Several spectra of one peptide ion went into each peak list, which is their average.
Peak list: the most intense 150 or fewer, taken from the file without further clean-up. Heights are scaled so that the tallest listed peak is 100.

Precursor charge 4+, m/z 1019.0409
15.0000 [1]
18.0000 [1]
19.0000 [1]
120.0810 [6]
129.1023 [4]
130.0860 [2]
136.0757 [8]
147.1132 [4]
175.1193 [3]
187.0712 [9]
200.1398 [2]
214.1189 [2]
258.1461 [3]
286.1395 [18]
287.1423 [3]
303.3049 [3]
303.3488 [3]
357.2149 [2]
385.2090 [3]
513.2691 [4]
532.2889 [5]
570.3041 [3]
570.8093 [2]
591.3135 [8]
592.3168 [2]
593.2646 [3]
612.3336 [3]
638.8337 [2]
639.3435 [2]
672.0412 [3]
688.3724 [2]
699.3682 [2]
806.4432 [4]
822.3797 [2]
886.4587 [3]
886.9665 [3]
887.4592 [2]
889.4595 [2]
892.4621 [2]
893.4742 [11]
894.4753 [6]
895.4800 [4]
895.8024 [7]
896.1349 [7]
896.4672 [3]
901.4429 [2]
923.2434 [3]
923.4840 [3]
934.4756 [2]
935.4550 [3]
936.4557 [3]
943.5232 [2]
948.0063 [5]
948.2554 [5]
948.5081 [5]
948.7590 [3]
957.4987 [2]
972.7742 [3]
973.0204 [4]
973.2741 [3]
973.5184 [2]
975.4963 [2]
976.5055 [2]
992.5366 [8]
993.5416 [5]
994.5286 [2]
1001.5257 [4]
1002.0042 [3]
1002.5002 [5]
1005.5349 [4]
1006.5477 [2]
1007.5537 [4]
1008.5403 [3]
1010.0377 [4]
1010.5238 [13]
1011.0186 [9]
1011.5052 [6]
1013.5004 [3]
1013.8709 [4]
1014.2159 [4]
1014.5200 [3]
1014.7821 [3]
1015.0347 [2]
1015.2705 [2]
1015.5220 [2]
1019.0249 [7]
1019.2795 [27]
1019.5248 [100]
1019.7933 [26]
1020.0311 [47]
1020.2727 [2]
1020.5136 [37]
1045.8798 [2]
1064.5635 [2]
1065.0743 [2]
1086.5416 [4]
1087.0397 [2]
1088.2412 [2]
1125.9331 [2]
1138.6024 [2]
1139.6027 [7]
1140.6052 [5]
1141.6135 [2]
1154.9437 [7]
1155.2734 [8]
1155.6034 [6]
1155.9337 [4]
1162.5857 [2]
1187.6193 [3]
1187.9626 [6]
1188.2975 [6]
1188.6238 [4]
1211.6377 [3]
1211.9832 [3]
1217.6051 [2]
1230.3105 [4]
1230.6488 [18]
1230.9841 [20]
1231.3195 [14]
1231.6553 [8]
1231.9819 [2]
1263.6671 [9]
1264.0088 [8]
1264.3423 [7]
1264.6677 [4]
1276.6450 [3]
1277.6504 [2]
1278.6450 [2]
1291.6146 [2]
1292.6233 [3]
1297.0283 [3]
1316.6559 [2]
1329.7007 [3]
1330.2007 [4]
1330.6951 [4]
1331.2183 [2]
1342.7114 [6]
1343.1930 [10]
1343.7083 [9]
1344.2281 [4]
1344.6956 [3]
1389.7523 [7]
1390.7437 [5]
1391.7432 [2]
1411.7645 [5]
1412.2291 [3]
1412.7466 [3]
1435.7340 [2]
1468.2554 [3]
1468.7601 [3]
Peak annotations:
immonium F	120.08
y1-H2O	129.10
y1-NH3	130.09
immonium Y	136.08
y1	147.11
b2	187.07
a3	258.15
b3	286.14
b3 isotope	287.14
a4	357.21
b4	385.21
b6	513.27
y10++	570.30
y10++ isotope	570.81
y5	591.31
y5 isotope	592.32
b7	612.33
b13++	638.83
b13++ isotope	639.34
b8	699.37
y7	806.44
y16++	886.46
y16++ isotope	886.97
y16++ 2nd isotope	887.46
y8	893.47
y8 isotope	894.48
y8 2nd isotope	895.48
b10-NH3	923.48
y17-NH3++	934.48
y9-NH3	975.50
y9-NH3 isotope	976.51
y9	992.54
y9 isotope	993.54
y9 2nd isotope	994.53
precursor-H2O++++	1014.52
precursor-NH3++++	1014.78
precursor-NH3++++ isotope	1015.03
precursor-NH3++++ 2nd isotope	1015.27
precursor-NH3++++ 3rd isotope	1015.52
y19++	1064.56
y19++ isotope	1065.07
b21-NH3++	1086.54
b21-NH3++ isotope	1087.04
y10	1139.60
y10 isotope	1140.61
y10 2nd isotope	1141.61
y32+++	1187.62
y32+++ isotope	1187.96
y32+++ 2nd isotope	1188.30
y32+++ 3rd isotope	1188.62
y34+++	1230.31
b25-NH3++	1263.67
b13	1276.65
b13 isotope	1277.65
b13 2nd isotope	1278.65
b26++	1329.70
b26++ isotope	1330.20
b26++ 2nd isotope	1330.70
b26++ 3rd isotope	1331.22
y24++	1342.71
y24++ isotope	1343.19
y24++ 2nd isotope	1343.71
y24++ 3rd isotope	1344.23
b14	1389.75
b14 isotope	1390.74
b14 2nd isotope	1391.74
Top hit: GEVVGAVSIQHQALPSC[Carbamidomethyl]LVDKLGALDYLFVSSKPFAEK
Match probability: 0.90
Calculated monoisotopic mass: 4072.1343 Da; Matched intensity: 33%; Bonds covered: 17 of 37; Protein: HTH-type transcriptional regulator ArgP (argP, P0A8S1); Residues whose order the peaks leave open: G1-E2, G5-A6, I9-A13, P15-V19, D20-L22, G23-D26, Y27-L28, S32-K33, P34-E37

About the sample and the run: In terms of species, the sample is from Escherichia coli. Fragmentation was done with HCD.